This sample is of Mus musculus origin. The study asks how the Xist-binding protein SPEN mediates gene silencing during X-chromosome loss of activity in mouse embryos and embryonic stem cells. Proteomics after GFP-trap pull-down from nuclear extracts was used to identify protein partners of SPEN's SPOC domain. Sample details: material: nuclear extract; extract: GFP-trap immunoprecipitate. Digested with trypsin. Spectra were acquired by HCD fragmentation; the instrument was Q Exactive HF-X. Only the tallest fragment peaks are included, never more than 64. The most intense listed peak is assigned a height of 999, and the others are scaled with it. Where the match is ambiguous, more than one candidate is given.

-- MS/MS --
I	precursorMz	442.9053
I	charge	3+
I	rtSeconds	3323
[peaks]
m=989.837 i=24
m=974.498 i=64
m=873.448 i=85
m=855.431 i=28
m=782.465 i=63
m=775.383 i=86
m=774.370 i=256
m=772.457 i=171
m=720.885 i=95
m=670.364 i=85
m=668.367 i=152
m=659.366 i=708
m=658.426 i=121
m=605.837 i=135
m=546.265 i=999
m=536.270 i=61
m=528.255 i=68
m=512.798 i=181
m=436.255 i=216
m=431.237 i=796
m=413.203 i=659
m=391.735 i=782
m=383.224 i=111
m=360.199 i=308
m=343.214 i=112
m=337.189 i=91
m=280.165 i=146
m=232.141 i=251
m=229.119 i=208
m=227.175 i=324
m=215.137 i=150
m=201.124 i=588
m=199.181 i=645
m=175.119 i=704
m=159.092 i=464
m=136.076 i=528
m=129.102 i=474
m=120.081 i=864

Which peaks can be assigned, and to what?
129.10: a2, 175.12: y1, 232.14: y2, 360.20: y3, 413.20: PTVD internal, 431.24: y4, 436.26: b5-H2O, 528.26: y5-H2O, 536.27: y10++, 546.27: y5, 668.37: b7, 774.37: y7, 855.43: y8-H2O, 873.45: y8, 974.50: y9

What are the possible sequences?
VGVPTVDLDAQGR (confidence 99%)

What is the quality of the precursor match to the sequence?
Error +0.1 ppm vs. calculated m/z 442.9053.

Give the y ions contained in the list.
y1, y2, y3, y4, y5, y7, y8, y9 and y10.

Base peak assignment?
Ion y5 is the peak at m/z 546.265: the last 5 residues (DAQGR), charge 1+.

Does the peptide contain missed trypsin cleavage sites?
No, none.